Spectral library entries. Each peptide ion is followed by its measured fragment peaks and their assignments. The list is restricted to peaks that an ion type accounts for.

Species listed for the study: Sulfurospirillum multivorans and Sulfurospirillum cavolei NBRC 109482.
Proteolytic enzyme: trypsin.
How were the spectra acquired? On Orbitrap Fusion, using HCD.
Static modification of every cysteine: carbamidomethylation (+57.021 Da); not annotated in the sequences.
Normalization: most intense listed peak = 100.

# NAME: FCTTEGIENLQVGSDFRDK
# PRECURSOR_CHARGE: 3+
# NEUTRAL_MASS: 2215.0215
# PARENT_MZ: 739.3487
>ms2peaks
280.11:22 [a2] 308.11:59 [b2] 389.17:9 [internal-TTEG] 565.31:47 [y4] 704.35:14 [y12^2] 767.37:13 [y6] 789.40:41 [y14^2] 824.39:100 [y7]
853.92:26 [y15^2] 904.45:32 [y16^2] 923.46:62 [y8] 946.46:10 [y17-NH3^2] 954.97:61 [y17^2] 1034.49:9 [y9-NH3] 1051.52:39 [y9] 1164.60:11 [y10]
1278.65:13 [y11] 1407.69:13 [y12]
$$$$
Confidence in the match: confident, 99%

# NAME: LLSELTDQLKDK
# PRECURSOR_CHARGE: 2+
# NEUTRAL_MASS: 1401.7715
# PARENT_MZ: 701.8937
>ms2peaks
129.10:29 [y1-H2O] 130.09:6 [y1-NH3] 147.11:15 [y1] 189.09:5 [internal-SE-CO] 199.18:95 [a2] 201.12:8 [internal-LS] 217.08:18 [internal-SE] 227.18:43 [b2]
262.14:18 [y2] 296.20:7 [b3-H2O] 312.16:7 [internal-LSE-H2O] 314.21:12 [b3] 330.17:15 [internal-LSE] 390.23:16 [y3] 425.24:10 [b4-H2O] 443.25:13 [b4]
480.77:8 [y8^2] 503.32:10 [y4] 579.80:8 [y10-H2O^2] 588.81:42 [y10^2] 631.38:15 [y5] 645.35:19 [y11^2] 692.89:10 [prec-H2O^2] 746.41:18 [y6]
847.45:55 [y7] 960.54:38 [y8] 1089.58:19 [y9] 1158.60:7 [y10-H2O] 1176.61:100 [y10] 1289.70:7 [y11]
$$$$
Confidence in the match: confident, 99%